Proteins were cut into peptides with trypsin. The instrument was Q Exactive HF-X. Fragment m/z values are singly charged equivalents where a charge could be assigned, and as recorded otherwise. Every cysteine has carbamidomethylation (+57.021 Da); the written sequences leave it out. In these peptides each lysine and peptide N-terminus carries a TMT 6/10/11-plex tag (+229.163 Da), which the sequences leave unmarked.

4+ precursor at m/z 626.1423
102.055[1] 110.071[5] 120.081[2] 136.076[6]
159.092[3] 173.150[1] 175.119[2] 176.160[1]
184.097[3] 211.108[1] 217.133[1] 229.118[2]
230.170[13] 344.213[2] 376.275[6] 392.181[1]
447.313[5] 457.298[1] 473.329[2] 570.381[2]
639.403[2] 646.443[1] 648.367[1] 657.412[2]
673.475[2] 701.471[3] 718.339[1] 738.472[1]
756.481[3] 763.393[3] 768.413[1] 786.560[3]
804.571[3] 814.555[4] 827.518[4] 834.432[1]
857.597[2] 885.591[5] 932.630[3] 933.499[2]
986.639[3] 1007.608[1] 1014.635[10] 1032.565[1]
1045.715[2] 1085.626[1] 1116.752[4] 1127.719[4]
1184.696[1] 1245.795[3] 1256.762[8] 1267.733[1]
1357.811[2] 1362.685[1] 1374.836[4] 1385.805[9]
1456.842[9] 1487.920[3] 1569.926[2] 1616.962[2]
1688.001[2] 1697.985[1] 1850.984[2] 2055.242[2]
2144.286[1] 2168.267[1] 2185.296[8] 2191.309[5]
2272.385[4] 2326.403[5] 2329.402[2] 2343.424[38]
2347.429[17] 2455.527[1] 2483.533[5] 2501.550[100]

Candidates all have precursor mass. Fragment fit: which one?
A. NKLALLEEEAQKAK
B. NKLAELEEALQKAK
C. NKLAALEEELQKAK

The answer is B.

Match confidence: 0.99
Annotated peaks:
| m/z | ion |
|---|---|
| 102.055 | E immonium |
| 230.170 | intact tag |
| 344.213 | b(1) |
| 376.275 | y(1) |
| 447.313 | y(2) |
| 673.475 | a(2) |
| 701.471 | b(2) |
| 786.560 | a(3) |
| 804.571 | y(3) |
| 814.555 | b(3) |
| 857.597 | a(4) |
| 885.591 | b(4) |
| 932.630 | y(4) |
| 986.639 | a(5) |
| 1014.635 | b(5) |
| 1045.715 | y(5) |
| 1116.752 | y(6) |
| 1127.719 | b(6) |
| 1245.795 | y(7) |
| 1256.762 | b(7) |
| 1357.811 | y(8)-NH3 |
| 1374.836 | y(8) |
| 1385.805 | b(8) |
| 1456.842 | b(9) |
| 1487.920 | y(9) |
| 1569.926 | b(10) |
| 1616.962 | y(10) |
| 1688.001 | y(11) |
| 1697.985 | b(11) |
| 2055.242 | b(12) |
| 2501.550 | p |